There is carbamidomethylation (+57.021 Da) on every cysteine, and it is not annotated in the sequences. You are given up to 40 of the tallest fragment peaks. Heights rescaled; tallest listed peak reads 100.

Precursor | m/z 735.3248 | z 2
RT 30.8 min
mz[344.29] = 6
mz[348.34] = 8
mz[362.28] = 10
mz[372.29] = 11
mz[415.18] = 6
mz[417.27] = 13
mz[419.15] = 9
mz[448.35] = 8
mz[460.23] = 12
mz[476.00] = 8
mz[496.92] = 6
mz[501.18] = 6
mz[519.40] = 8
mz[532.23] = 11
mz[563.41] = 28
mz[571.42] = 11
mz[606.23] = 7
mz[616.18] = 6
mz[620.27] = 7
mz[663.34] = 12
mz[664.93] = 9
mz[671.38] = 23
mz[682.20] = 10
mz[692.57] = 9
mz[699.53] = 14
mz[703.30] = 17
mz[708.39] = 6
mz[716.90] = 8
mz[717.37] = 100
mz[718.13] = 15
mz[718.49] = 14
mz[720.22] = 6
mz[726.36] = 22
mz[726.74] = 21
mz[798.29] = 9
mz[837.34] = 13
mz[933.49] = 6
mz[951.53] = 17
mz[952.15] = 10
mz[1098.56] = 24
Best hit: ASNVFNSSGDESQK
Probability: 99%
Other candidates: -
Calculated mass: 1468.6430 Da
Share of listed intensity explained: 28%
Cleavages seen: 6 of 13
Source protein: Structural maintenance of chromosomes protein 5 (AB1Y20_013974, A0AB34IH05)
Taxon: Prymnesium parvum
Observed mass: 1468.635 Da
Marked peaks:
mz,ion
362.28,y3
372.29,b4
501.18,b5-H2O
519.40,b5
606.23,y5
663.34,y6
703.30,b7-NH3
726.36,p-H2O^2
837.34,y8
933.49,y9-H2O
951.53,y9
1098.56,y10

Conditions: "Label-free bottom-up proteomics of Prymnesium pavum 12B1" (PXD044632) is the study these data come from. Sample origin: Prymnesium parvum. Recorded for this sample: strain: 12B1; material: lyophilized cell pellet; extract: tryptic peptides (urea/SDS lysate). The protease used was trypsin. Mass spectrometer: Orbitrap Fusion. Fragmentation method: CID. Fragment masses are of low resolution, good to about 0.5 m/z.